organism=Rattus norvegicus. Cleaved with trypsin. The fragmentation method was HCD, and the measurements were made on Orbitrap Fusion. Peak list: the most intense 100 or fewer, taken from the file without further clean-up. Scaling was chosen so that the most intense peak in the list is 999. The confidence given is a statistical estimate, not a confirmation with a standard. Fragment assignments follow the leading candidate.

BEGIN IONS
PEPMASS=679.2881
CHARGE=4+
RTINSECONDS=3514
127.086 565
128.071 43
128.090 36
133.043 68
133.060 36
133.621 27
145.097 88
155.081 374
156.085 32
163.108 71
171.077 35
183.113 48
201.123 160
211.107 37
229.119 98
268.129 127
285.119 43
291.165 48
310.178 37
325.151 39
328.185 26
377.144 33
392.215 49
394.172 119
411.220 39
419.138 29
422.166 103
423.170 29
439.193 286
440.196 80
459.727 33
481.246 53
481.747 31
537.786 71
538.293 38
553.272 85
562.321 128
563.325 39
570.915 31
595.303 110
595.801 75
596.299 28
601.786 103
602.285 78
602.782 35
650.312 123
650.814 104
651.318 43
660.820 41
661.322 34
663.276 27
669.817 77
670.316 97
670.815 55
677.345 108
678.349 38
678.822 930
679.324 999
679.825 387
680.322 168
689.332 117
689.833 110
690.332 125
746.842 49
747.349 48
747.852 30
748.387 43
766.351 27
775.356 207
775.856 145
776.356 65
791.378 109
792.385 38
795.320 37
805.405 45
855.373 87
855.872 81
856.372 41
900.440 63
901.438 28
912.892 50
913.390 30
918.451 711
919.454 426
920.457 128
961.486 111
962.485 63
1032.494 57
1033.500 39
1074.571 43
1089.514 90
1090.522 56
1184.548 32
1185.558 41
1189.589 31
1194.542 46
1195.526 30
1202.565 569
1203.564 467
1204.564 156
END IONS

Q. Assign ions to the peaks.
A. 775.356 -> y15^2; 201.123 -> a2; 775.856 -> y15^2 M+1; 690.332 -> y6; 689.332 -> y13^2; 961.486 -> y9; 595.303 -> y11^2; 689.833 -> y13^2 M+1; 791.378 -> y7; 229.119 -> b2; 855.373 -> y16^2; 553.272 -> y5; 855.872 -> y16^2 M+1; 595.801 -> y11^2 M+1; 537.786 -> y10^2; 133.043 -> imm. C(cam); 776.356 -> y15^2 M+2; 962.485 -> y9 M+1; 481.246 -> y9^2; 912.892 -> y17^2; 746.842 -> y14^2; 747.349 -> y14^2 M+1; 1074.571 -> y10; 856.372 -> y16^2 M+2; 660.820 -> y12^2; 411.220 -> b4-H2O; 792.385 -> y7 M+1; 310.178 -> b3-H2O; 211.107 -> b2-H2O; 661.322 -> y12^2 M+1; 481.747 -> y9^2 M+1; 1189.589 -> y11; 747.852 -> y14^2 M+2; 913.390 -> y17^2 M+1; 419.138 -> internal-TSDD; 596.299 -> y11^2 M+2; 766.351 -> y15-H2O^2; 328.185 -> b3

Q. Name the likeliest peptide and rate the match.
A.
* EVVTSDDGSDC[Carbamidomethyl]GDGMDLGLTHSFSGR [high]